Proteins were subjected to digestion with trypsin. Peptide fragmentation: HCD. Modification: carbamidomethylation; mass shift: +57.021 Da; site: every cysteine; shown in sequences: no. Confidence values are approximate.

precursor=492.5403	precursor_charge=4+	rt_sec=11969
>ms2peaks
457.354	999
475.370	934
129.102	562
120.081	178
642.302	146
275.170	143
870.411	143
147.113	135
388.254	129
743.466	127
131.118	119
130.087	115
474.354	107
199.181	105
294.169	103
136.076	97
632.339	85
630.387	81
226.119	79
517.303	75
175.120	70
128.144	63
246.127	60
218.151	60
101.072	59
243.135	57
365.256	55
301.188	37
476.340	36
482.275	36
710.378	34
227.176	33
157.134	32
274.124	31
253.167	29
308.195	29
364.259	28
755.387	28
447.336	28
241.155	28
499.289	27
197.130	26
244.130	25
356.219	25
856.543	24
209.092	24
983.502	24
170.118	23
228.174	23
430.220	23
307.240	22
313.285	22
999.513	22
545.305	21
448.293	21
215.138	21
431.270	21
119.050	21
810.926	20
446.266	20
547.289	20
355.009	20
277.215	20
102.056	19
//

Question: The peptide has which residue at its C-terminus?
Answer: Lysine, written K.

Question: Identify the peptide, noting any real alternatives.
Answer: LCLRPDIDKILLEIGAK
Probability: 98%
Next best: nothing close

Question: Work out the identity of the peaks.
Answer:
102.056 imm(E)
129.102 y1-H2O
130.087 y1-NH3
147.113 y1
218.151 y2
246.127 a2
274.124 b2
275.170 y3
388.254 y4
499.289 y5-H2O
517.303 y5
547.289 b9-H2O^2
630.387 y6
743.466 y7
755.387 b6
856.543 y8
983.502 b8